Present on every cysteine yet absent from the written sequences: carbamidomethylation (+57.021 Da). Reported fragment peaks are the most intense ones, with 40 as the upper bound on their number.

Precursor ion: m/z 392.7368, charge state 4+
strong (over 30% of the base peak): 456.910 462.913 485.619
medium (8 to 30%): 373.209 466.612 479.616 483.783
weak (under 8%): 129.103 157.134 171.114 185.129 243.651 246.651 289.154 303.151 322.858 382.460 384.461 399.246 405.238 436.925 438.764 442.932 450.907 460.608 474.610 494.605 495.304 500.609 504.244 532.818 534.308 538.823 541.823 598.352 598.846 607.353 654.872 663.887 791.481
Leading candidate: LGAIHSLVYKLPEK
Assignment confidence: almost certain, 99%
Modified residues: none
Monoisotopic mass: 1566.9134 Da
Share of listed intensity explained: 49%
Protein match: Oligophrenin-1 (Ophn1, Q99J31)
Residues: 482-495
Species: Mus musculus
Measured neutral mass: 1566.918 Da
Annotation: y1-18 129.103, int(AI-28) 157.134, b2 171.114, int(AI) 185.129, y4^2+ 243.651, b5^2+ 246.651, y3 373.209, b11^3+ 399.246, y10^3+ 405.238, y7^2+ 438.764, y11^3+ 442.932, y12^3+ 466.612, b13^3+ 474.610, y13^3+ 485.619, y8^2+ 495.304, b10-18^2+ 532.818, y9^2+ 538.823, b10^2+ 541.823, y10^2+ 607.353, b8 791.481

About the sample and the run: Species sampled: Mus musculus. Conditions of this sample: run type: fraction series; strain: C57BL/6; material: cerebellum; extract: synaptosome fraction; treatment: DSSO cross-linking; fraction: SCX fraction 19. The sample was digested using trypsin. Fragment spectra were generated by CID and measured on LTQ Orbitrap Elite.